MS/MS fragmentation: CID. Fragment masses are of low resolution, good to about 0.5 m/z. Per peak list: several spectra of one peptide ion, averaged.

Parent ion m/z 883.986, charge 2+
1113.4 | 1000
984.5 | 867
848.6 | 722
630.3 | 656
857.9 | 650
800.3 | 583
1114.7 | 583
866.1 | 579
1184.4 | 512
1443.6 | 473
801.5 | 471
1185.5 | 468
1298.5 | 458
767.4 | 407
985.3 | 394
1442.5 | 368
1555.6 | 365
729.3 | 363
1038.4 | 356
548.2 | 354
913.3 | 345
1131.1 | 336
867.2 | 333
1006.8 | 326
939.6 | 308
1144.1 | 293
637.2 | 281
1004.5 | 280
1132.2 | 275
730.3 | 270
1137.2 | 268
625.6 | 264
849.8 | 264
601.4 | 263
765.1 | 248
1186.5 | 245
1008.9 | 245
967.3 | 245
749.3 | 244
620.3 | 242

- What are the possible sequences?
  PNLGSNAEALAVIAEAVK 99%

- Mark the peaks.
  1113.4 y11 | 984.5 y10 | 630.3 y6 | 800.3 y8 | 1184.4 y12 | 1185.5 y12 13C | 1298.5 y13 | 1442.5 y15 | 1555.6 y16 | 729.3 y7 | 1038.4 b11 | 913.3 y9 | 637.2 b7-NH3 | 1137.2 b12 | 765.1 b8-H2O | 967.3 b10

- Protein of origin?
  Enolase (eno, P0A6P9), residues 214 to 231.

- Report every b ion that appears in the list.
  b10, b11 and b12.

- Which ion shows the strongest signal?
  m/z 1113.4 corresponds to y11, i.e. the last 11 residues (EALAVIAEAVK), charge 1+.

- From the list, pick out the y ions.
  y6, y7, y8, y9, y10, y11, y12, y13, y15 and y16.